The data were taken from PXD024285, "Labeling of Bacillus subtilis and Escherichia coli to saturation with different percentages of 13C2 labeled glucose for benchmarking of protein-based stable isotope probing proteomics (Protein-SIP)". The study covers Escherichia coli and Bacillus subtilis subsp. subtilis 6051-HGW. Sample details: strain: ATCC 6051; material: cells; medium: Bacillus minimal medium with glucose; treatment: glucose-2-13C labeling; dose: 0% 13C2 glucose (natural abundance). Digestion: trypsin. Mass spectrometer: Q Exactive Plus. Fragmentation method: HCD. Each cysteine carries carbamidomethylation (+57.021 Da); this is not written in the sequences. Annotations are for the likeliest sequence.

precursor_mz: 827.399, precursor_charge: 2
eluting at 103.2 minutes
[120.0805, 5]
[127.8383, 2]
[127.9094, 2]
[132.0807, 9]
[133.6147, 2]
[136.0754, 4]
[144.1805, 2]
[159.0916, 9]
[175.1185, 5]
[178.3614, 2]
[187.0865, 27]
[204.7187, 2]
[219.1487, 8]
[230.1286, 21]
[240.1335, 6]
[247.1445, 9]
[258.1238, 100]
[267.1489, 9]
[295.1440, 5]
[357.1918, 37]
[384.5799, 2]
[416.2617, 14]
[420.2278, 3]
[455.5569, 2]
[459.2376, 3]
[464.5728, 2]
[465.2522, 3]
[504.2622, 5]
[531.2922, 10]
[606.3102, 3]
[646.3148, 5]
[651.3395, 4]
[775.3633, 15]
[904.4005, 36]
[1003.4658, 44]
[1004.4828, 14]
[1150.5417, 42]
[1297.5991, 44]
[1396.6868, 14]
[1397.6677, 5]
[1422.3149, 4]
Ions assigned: 120.08 -> F immonium; 159.09 -> W immonium; 175.12 -> y1; 219.15 -> int VF-CO; 230.13 -> a2; 247.14 -> int VF; 258.12 -> b2; 267.15 -> int FF-CO; 295.14 -> int FF; 357.19 -> b3; 416.26 -> y3; 504.26 -> b4; 531.29 -> y4; 646.31 -> y5; 651.34 -> b5; 775.36 -> y6; 904.40 -> y7; 1003.47 -> y8; 1150.54 -> y9; 1297.60 -> y10; 1396.69 -> y11
Best candidate: AWVFFVEEDDQIR
Reliability: confident, 99%
Formula: C77H108N18O23
Matched intensity: 81%
Bond coverage: 10 of 12
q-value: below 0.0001
From protein: Bifunctional oligoribonuclease and PAP phosphatase NrnA (nrnA, O34600)
Location: 250-262
Precursor neutral mass: 1652.783 Da
Residues whose order the peaks leave open: A1-W2, Q11-I12